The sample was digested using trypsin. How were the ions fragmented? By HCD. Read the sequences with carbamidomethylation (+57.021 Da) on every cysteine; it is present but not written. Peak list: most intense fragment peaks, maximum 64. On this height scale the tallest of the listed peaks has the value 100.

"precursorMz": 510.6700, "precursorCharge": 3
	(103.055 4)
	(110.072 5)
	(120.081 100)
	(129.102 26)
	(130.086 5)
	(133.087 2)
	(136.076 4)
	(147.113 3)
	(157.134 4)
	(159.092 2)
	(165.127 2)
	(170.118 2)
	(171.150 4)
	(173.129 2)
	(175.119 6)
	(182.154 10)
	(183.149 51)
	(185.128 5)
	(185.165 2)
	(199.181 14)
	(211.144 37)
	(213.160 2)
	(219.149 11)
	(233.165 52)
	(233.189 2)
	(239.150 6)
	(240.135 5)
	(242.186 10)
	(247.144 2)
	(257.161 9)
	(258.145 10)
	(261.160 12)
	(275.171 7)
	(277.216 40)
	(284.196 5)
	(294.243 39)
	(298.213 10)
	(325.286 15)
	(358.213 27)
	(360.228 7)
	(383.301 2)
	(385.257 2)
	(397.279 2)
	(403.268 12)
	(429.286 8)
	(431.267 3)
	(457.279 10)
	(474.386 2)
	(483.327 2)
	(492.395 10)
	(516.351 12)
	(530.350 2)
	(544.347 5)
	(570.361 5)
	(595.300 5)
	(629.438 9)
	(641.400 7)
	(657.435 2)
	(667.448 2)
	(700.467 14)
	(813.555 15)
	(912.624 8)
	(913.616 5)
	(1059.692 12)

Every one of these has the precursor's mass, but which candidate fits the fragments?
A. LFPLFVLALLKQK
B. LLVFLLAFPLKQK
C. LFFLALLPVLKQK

Best fit: A

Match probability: 90%
Peak labels: 120.081 is immonium F; 233.165 is a2; 183.149 is internal-PL-CO; 211.144 is internal-PL; 358.213 is b3; 129.102 is y1-H2O; 813.555 is y7; 700.467 is y6; 403.268 is y3; 1059.692 is y9; 261.160 is b2; 516.351 is y4; 219.149 is internal-FV-CO; 298.213 is internal-LAL; 242.186 is internal-LK; 457.279 is internal-PLFV; 258.145 is y2-NH3; 629.438 is y5; 257.161 is y2-H2O; 912.624 is y8; 360.228 is internal-LFV; 275.171 is y2; 641.400 is internal-PLFVLA; 185.128 is internal-LA; 570.361 is internal-PLFVL; 130.086 is y1-NH3; 284.196 is internal-VLA; 157.134 is internal-LA-CO; 147.113 is y1; 431.267 is internal-FVLA; 483.327 is internal-LLKQ; 185.165 is internal-VL-CO; 397.279 is internal-VLAL; 247.144 is internal-FV; 385.257 is y3-H2O; 213.160 is internal-VL; 530.350 is y9(2+)